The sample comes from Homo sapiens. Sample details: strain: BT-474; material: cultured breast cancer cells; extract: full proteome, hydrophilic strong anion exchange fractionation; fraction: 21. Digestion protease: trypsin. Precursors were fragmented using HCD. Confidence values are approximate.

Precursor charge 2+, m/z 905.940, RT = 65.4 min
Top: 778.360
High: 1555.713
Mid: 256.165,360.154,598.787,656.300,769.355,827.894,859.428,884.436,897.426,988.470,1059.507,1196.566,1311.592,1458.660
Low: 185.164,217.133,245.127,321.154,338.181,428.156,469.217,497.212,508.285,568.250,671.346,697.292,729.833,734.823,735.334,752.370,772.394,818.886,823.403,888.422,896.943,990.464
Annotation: {"int(PF-CO)": 217.133, "int(PF)": 245.127, "b2": 256.165, "y2-NH3": 321.154, "y2": 338.181, "int(PFD)": 360.154, "int(PFDH)": 497.212, "y4": 508.285, "int(PFDHA)": 568.250, "y10^2+": 598.787, "y11^2+": 656.300, "y5": 671.346, "int(PFDHAE)": 697.292, "y12^2+": 729.833, "b6": 752.370, "y13-H2O^2+": 769.355, "y6": 772.394, "y13^2+": 778.360, "b14^2+": 818.886, "b7": 823.403, "y14^2+": 827.894, "y7": 859.428, "p-NH3^2+": 897.426, "y8": 988.470, "y9": 1059.507, "y10": 1196.566, "y11": 1311.592, "y12": 1458.660, "y13": 1555.713}
Best candidate: [Carbamyl]-LVPFDHAESTYGLYR
How sure: 99%
Theoretical neutral mass: 1809.8686 Da | Intensity explained: 92% | Source protein: 6-phosphogluconolactonase (PGLS, O95336) | Organism: Homo sapiens | Observed mass: 1809.865 Da | Residues whose order the peaks leave open: G12-L13